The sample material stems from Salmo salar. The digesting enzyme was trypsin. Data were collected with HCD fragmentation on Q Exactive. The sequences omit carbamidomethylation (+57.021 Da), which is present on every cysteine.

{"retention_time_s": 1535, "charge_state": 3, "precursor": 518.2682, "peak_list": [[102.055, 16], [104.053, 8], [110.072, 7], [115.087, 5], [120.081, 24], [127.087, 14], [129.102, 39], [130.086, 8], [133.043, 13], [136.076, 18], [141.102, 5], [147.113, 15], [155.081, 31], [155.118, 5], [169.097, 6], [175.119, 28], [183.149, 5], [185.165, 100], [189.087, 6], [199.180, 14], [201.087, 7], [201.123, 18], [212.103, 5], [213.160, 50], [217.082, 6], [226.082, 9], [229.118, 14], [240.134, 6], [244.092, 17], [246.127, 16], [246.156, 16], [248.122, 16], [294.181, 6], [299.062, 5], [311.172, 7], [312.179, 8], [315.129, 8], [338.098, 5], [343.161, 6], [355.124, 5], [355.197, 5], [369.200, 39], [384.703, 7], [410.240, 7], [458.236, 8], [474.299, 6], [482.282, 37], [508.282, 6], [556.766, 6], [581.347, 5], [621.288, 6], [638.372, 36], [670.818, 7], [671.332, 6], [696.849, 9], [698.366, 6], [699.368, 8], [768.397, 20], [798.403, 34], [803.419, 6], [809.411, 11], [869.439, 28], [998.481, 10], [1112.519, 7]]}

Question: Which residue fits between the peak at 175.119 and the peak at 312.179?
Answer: Gap of 137.060 observed, consistent with residue mass 137.059 for histidine (H).

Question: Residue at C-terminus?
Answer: Arginine, R.

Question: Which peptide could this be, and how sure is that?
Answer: VLVENEACGVIGHR
Estimated probability: 99%
Runners-up: -

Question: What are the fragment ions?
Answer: imm E = 102.055, imm H = 110.072, imm C(cam) = 133.043, y1 = 175.119, a2 = 185.165, internal EA = 201.087, internal VE-CO = 201.123, b2 = 213.160, internal EN-H2O = 226.082, internal VE = 229.118, internal EN = 244.092, y2 = 312.179, internal NEA = 315.129, internal VEN = 343.161, y3 = 369.200, y4 = 482.282, y10++ = 556.766, y5 = 581.347, y11++ = 621.288, y6 = 638.372, y12++ = 670.818, y7 = 798.403, y8 = 869.439, y9 = 998.481, y10 = 1112.519

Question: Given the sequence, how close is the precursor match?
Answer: Error 0.0 ppm vs. calculated m/z 518.2682.

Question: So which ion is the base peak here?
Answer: The ion a2 gives the peak at m/z 185.165; it corresponds to the first 2 residues (VL), charge 1+, minus CO.

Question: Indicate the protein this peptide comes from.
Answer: von Willebrand factor (vwf, A0ABM3CDC4), residues 906 to 919.

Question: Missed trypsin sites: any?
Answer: Zero missed sites.